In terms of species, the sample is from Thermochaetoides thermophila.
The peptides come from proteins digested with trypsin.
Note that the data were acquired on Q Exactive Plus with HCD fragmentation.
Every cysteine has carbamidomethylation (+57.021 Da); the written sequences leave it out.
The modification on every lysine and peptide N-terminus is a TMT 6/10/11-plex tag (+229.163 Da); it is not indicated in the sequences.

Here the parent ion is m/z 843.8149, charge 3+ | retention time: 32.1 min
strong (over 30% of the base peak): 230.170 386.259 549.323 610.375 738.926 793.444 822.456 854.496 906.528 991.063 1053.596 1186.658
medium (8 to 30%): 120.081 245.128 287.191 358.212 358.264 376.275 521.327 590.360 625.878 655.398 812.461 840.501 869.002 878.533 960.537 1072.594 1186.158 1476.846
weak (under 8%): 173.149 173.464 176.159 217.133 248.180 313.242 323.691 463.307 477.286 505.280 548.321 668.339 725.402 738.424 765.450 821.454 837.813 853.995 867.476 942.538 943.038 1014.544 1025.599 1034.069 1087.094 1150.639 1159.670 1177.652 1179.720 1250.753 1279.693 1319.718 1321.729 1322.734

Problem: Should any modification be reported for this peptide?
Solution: No, none to report.

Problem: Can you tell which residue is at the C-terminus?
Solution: Lysine, symbol K.

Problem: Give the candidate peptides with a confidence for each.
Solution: GVYPFLFPEAKPDFSK
Conf.: secure
Other contenders: nothing close

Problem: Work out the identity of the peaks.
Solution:
m/z 120.081: imm(F)
m/z 217.133: int PF-CO
m/z 230.170: cleaved tag
m/z 245.128: int PF
m/z 287.191: b1
m/z 358.212: int PFL
m/z 358.264: a2
m/z 376.275: y1
m/z 386.259: b2
m/z 463.307: y2
m/z 505.280: int PFLF
m/z 521.327: a3
m/z 549.323: b3
m/z 590.360: y6^2
m/z 610.375: y3
m/z 625.878: y7^2
m/z 655.398: int PEAK
m/z 725.402: y4
m/z 738.926: y9^2
m/z 765.450: a5
m/z 793.444: b5
m/z 812.461: y10^2
m/z 822.456: y5
m/z 837.813: parent-H2O^3
m/z 854.496: b11^2
m/z 867.476: int PEAKPD
m/z 869.002: y11^2
m/z 878.533: a6
m/z 906.528: b6
m/z 942.538: y12^2
m/z 943.038: y12^2+i
m/z 960.537: b13^2
m/z 991.063: y13^2
m/z 1025.599: a7
m/z 1034.069: b14^2
m/z 1053.596: b7
m/z 1072.594: y14^2
m/z 1150.639: b8
m/z 1179.720: y6
m/z 1250.753: y7
m/z 1279.693: b9
m/z 1476.846: y9